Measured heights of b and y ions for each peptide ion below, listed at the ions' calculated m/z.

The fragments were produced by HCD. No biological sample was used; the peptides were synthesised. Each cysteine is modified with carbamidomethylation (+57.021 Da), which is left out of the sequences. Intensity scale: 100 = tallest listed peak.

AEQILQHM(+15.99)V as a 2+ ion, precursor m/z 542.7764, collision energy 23
#1 201.087 52 <b2>
#2 265.122 7 <y2>
#3 322.165 9 <y5^2>
#4 329.146 94 <b3>
#5 402.181 49 <y3>
#6 442.230 48 <b4>
#7 442.737 47 <y7^2>
#8 484.237 14 <b8^2>
#9 507.258 7 <y8^2>
#10 530.239 49 <y4>
#11 555.314 25 <b5>
#12 643.323 100 <y5>
#13 683.372 8 <b6>
#14 756.407 63 <y6>
#15 820.431 7 <b7>
#16 884.466 41 <y7>
#17 967.467 3 <b8>

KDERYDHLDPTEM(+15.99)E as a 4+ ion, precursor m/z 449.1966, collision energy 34
#1 148.060 87 <y1>
#2 244.129 8 <b2>
#3 295.096 7 <y2>
#4 315.479 2 <b7^3>
#5 373.172 2 <b3>
#6 391.516 34 <b9^3>
#7 404.185 4 <b6^2>
#8 423.867 3 <b10^3>
#9 457.549 3 <b11^3>
#10 472.715 36 <b7^2>
#11 529.257 15 <b8^2>
#12 586.770 100 <b9^2>
#13 635.297 8 <b10^2>
#14 685.820 10 <b11^2>
#15 750.342 9 <b12^2>
#16 807.363 7 <b6>
#17 944.422 2 <b7>
#18 1057.506 1 <b8>
#19 1172.533 4 <b9>

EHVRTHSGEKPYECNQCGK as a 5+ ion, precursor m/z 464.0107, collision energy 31
#1 147.113 27 <y1>
#2 182.586 3 <y3^2>
#3 183.592 2 <b3^2>
#4 204.134 92 <y2>
#5 246.615 4 <y4^2>
#6 254.133 3 <b6^3>
#7 267.109 26 <b2>
#8 283.144 7 <b7^3>
#9 364.165 100 <y3>
#10 366.177 9 <b3>
#11 380.696 13 <b6^2>
#12 424.212 10 <b7^2>
#13 452.723 8 <b8^2>
#14 474.569 10 <b12^3>
#15 492.223 18 <y4>
#16 517.244 42 <b9^2>
#17 517.583 40 <b13^3>
#18 570.927 33 <b14^3>
#19 581.292 14 <b10^2>
#20 606.266 9 <y5>
#21 608.941 26 <b15^3>
#22 642.279 4 <y10^2>
#23 651.627 4 <b16^3>
#24 711.350 6 <b12^2>
#25 760.385 6 <b6>
#26 775.871 8 <b13^2>
#27 855.886 7 <b14^2>

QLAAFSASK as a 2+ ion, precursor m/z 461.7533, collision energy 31
#1 147.113 41 <y1>
#2 234.145 37 <y2>
#3 242.150 12 <b2>
#4 270.145 6 <y5^2>
#5 305.182 12 <y3>
#6 313.187 10 <b3>
#7 341.182 7 <y7^2>
#8 392.214 48 <y4>
#9 539.282 75 <y5>
#10 610.320 60 <y6>
#11 681.357 100 <y7>
#12 794.441 11 <y8>

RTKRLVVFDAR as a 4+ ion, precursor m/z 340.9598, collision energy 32
#1 123.582 1 <y2^2>
#2 175.119 25 <y1>
#3 181.095 1 <y3^2>
#4 219.150 1 <b5^3>
#5 246.156 100 <y2>
#6 252.173 2 <b6^3>
#7 254.629 2 <y4^2>
#8 258.156 1 <b2>
#9 271.680 22 <b4^2>
#10 285.196 1 <b7^3>
#11 328.222 17 <b5^2>
#12 361.183 68 <y3>
#13 377.756 46 <b6^2>
#14 427.290 28 <b7^2>
#15 500.824 3 <b8^2>
#16 508.251 21 <y4>
#17 542.352 1 <b4>
#18 558.338 1 <b9^2>
#19 607.320 1 <y5>
#20 655.436 1 <b5>
#21 754.505 2 <b6>

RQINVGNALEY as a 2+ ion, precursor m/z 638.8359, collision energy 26
#1 182.081 29 <y1>
#2 285.167 2 <b2>
#3 311.124 15 <y2>
#4 334.696 2 <b6^2>
#5 391.717 19 <b7^2>
#6 398.251 7 <b3>
#7 424.208 5 <y3>
#8 427.236 100 <b8^2>
#9 483.778 12 <b9^2>
#10 495.245 1 <y4>
#11 512.294 8 <b4>
#12 548.299 11 <b10^2>
#13 611.362 21 <b5>
#14 666.309 2 <y6>
#15 668.384 8 <b6>
#16 765.378 3 <y7>
#17 782.427 28 <b7>
#18 853.464 91 <b8>
#19 879.421 1 <y8>
#20 966.548 83 <b9>
#21 1095.591 26 <b10>

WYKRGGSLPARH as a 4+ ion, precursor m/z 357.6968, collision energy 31
#1 156.077 53 <y1>
#2 212.120 1 <b4^3>
#3 231.127 1 <b5^3>
#4 240.638 61 <y4^2>
#5 297.180 1 <y5^2>
#6 312.178 9 <y2>
#7 317.677 1 <b4^2>
#8 350.150 1 <b2>
#9 360.212 1 <y10^3>
#10 383.215 43 <y3>
#11 397.717 1 <y8^2>
#12 414.567 4 <y11^3>
#13 418.214 2 <b7^2>
#14 474.756 1 <b8^2>
#15 475.768 2 <y9^2>
#16 480.268 100 <y4>
#17 539.815 4 <y10^2>
#18 593.352 1 <y5>
#19 621.347 2 <y11^2>
#20 634.346 1 <b4>

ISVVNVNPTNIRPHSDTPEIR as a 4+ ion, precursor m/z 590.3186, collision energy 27
#1 175.119 5 <y1>
#2 201.123 32 <b2>
#3 288.203 4 <y2>
#4 300.192 9 <b3>
#5 399.260 4 <b4>
#6 513.303 5 <b5>
#7 514.298 5 <y4>
#8 526.262 3 <y9^2>
#9 544.953 30 <y14^3>
#10 582.968 30 <y15^3>
#11 604.313 13 <y10^2>
#12 612.372 4 <b6>
#13 615.346 6 <y5>
#14 615.990 12 <y16^3>
#15 654.005 25 <y17^3>
#16 660.855 7 <y11^2>
#17 687.027 32 <y18^3>
#18 717.876 23 <y12^2>
#19 720.050 10 <y19^3>
#20 730.373 4 <y6>
#21 749.061 15 <y20^3>
#22 768.400 9 <y13^2>
#23 816.926 100 <y14^2>
#24 873.948 65 <y15^2>
#25 923.482 17 <y16^2>
#26 980.503 17 <y17^2>
#27 1030.038 5 <y18^2>

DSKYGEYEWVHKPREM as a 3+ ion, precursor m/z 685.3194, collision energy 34
#1 150.058 11 <y1>
#2 203.066 5 <b2>
#3 331.161 9 <b3>
#4 399.208 27 <y6^2>
#5 448.742 5 <y7^2>
#6 494.225 13 <b4>
#7 532.255 100 <y4>
#8 541.782 11 <y8^2>
#9 606.303 7 <y9^2>
#10 660.350 54 <y5>
#11 680.289 5 <b6>
#12 687.835 16 <y10^2>
#13 752.356 5 <y11^2>
#14 780.867 65 <y12^2>
#15 797.409 84 <y6>
#16 862.398 66 <y13^2>
#17 896.477 25 <y7>
#18 926.446 6 <y14^2>
#19 972.395 8 <b8>
#20 1082.556 13 <y8>

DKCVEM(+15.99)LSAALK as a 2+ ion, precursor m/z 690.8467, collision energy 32
#1 147.113 67 <y1>
#2 244.129 77 <b2>
#3 260.197 52 <y2>
#4 331.234 36 <y3>
#5 402.271 33 <y4>
#6 404.160 100 <b3>
#7 489.303 48 <y5>
#8 490.215 9 <b8^2>
#9 503.228 30 <b4>
#10 569.286 14 <y10^2>
#11 602.387 27 <y6>
#12 632.271 16 <b5>
#13 633.333 26 <y11^2>
#14 749.423 34 <y7>
#15 779.306 4 <b6>
#16 878.465 86 <y8>
#17 892.390 5 <b7>
#18 977.534 67 <y9>
#19 979.422 5 <b8>
#20 1050.459 14 <b9>
#21 1121.497 28 <b10>
#22 1137.564 81 <y10>
#23 1234.581 4 <b11>

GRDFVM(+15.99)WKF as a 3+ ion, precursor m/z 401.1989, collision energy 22
#1 166.086 13 <y1>
#2 214.130 2 <b2>
#3 238.616 1 <b4^2>
#4 288.150 7 <b5^2>
#5 294.181 19 <y2>
#6 314.152 11 <y4^2>
#7 329.157 9 <b3>
#8 361.668 10 <b6^2>
#9 363.686 6 <y5^2>
#10 476.225 100 <b4>
#11 480.261 42 <y3>
#12 518.755 1 <b8^2>
#13 575.294 45 <b5>
#14 627.296 97 <y4>
#15 722.329 6 <b6>
#16 726.364 3 <y5>
#17 908.408 4 <b7>

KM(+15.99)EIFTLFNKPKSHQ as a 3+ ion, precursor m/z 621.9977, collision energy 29
#1 147.076 100 <y1>
#2 276.138 4 <b2>
#3 284.135 21 <y2>
#4 362.709 4 <y6^2>
#5 371.167 11 <y3>
#6 419.730 8 <y7^2>
#7 493.264 11 <y8^2>
#8 518.264 9 <b4>
#9 549.806 3 <y9^2>
#10 596.315 77 <y5>
#11 600.330 5 <y10^2>
#12 634.839 2 <b10^2>
#13 665.333 12 <b5>
#14 673.864 9 <y11^2>
#15 724.410 15 <y6>
#16 730.406 10 <y12^2>
#17 766.380 17 <b6>
#18 790.929 4 <b13^2>
#19 794.928 20 <y13^2>
#20 838.453 18 <y7>
#21 859.458 29 <b14^2>
#22 868.445 21 <y14^2>
#23 879.464 20 <b7>
#24 985.521 11 <y8>
#25 1026.533 7 <b8>
#26 1140.576 3 <b9>

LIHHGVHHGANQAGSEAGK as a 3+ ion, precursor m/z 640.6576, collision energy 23
#1 147.113 5 <y1>
#2 204.134 6 <y2>
#3 275.171 15 <y3>
#4 364.234 37 <b3>
#5 466.254 22 <b8^2>
#6 494.765 6 <b9^2>
#7 501.293 10 <b4>
#8 530.283 23 <b10^2>
#9 548.267 6 <y6>
#10 563.765 58 <y12^2>
#11 619.305 7 <y7>
#12 632.295 9 <y13^2>
#13 651.334 18 <b12^2>
#14 686.853 8 <b13^2>
#15 710.340 54 <y15^2>
#16 778.869 100 <y16^2>
#17 794.442 24 <b7>
#18 823.401 30 <b16^2>
#19 847.399 39 <y17^2>
#20 858.919 18 <b17^2>
#21 861.406 9 <y9>
#22 989.465 25 <y11>